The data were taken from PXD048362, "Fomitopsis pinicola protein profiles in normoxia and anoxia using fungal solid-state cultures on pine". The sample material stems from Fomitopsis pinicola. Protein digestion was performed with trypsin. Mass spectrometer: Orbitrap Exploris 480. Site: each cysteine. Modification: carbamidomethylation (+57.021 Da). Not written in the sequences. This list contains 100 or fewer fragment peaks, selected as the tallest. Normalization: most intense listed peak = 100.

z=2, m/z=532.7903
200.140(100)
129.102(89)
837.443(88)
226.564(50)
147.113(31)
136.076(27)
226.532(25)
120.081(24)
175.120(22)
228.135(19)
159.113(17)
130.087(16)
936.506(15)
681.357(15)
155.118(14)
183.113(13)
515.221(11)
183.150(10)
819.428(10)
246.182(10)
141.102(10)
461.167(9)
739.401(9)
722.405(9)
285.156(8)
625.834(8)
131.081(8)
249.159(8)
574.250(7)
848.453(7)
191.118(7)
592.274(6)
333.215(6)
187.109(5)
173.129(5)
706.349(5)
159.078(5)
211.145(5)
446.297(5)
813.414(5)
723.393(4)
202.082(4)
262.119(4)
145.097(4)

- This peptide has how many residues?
  10 residues in total.

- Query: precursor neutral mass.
  Take the m/z, subtract 1.00728, multiply what remains by 2, and you get 1063.566 Da.

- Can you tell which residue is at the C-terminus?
  K (lysine).

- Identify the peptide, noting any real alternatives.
  NIGVSNFSVK [99%]

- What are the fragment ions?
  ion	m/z
y1	147.113
y2	246.182
y3	333.215
y6	681.357
y8	837.443
b2	228.135
b3	285.156
y1-H2O	129.102
y1-NH3	130.087
y8-H2O	819.428
a2	200.140
internal-VS-CO	159.113
internal-VS	187.109
internal-SN	202.082
internal-NF	262.119
imm(F)	120.081

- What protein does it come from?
  Aldo/keto reductase (DAEQUDRAFT_762792, A0A165SU86, Daedalea quercina), residues 158 to 167 (not unique: other genes encoding it, 2).

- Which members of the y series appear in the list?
  y1, y2, y3, y6 and y8.

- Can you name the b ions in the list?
  b2 and b3.

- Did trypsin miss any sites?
  No.